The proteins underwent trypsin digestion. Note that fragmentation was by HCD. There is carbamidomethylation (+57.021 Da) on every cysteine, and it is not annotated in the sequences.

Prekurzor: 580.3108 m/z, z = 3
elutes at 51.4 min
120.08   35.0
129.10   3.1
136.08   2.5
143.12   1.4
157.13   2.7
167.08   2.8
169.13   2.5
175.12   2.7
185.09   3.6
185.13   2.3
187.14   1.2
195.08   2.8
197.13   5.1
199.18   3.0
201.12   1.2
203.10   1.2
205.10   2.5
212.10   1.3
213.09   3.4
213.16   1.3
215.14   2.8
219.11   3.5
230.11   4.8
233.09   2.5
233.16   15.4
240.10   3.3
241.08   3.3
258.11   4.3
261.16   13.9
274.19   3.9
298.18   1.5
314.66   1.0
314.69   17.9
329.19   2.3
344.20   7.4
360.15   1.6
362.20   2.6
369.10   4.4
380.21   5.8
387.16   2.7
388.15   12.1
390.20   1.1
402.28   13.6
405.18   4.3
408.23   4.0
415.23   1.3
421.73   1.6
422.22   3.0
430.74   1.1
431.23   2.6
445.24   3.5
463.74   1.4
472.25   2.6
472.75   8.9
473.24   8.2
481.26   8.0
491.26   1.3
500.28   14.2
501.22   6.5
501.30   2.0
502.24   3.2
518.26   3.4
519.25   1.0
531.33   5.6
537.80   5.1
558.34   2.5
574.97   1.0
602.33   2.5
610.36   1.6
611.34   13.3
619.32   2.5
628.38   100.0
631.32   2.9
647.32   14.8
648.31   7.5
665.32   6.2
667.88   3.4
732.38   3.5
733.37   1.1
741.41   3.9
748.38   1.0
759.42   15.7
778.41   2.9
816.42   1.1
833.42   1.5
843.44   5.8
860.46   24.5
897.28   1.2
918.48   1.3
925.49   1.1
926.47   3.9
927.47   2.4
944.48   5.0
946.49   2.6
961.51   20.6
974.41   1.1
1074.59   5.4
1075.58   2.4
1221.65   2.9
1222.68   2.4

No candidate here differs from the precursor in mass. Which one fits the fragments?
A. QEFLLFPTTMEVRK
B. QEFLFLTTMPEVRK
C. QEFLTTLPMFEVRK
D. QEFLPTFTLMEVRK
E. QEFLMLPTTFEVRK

Answer B: QEFLFLTTMPEVRK. Ion matches (b and y): 12 for A, 20 for B, 9 for C, 9 for D and 9 for E.

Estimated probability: 0.99
Fragment ions: immonium F at 120.08, y1-H2O at 129.10, internal TT-H2O at 185.09, internal LT-CO at 187.14, internal LT-H2O at 197.13, internal TT at 203.10, internal TM-CO at 205.10, internal LT at 215.14, a2 at 230.11, internal TM at 233.09, internal FL-CO at 233.16, b2-H2O at 240.10, b2-NH3 at 241.08, b2 at 258.11, internal FL at 261.16, y5^2+ at 314.69, internal FLT-H2O at 344.20, internal FLT at 362.20, y6^2+ at 380.21, b3-H2O at 387.16, b3-NH3 at 388.15, internal EFL at 390.20, y3 at 402.28, b3 at 405.18, internal FLF at 408.23, y7-H2O^2+ at 421.73, y7-NH3^2+ at 422.22, y7^2+ at 430.74, y8-H2O^2+ at 472.25, y8-NH3^2+ at 472.75, y8^2+ at 481.26, b4 at 518.26, y4 at 531.33, y9^2+ at 537.80, y10-H2O^2+ at 602.33, y5-H2O at 610.36, y10^2+ at 611.34, y5 at 628.38, b5-H2O at 647.32, b5 at 665.32, y11^2+ at 667.88, y12^2+ at 741.41, y6 at 759.42, b6 at 778.41, y7-NH3 at 843.44, y7 at 860.46, y8-NH3 at 944.48, y8 at 961.51, y9 at 1074.59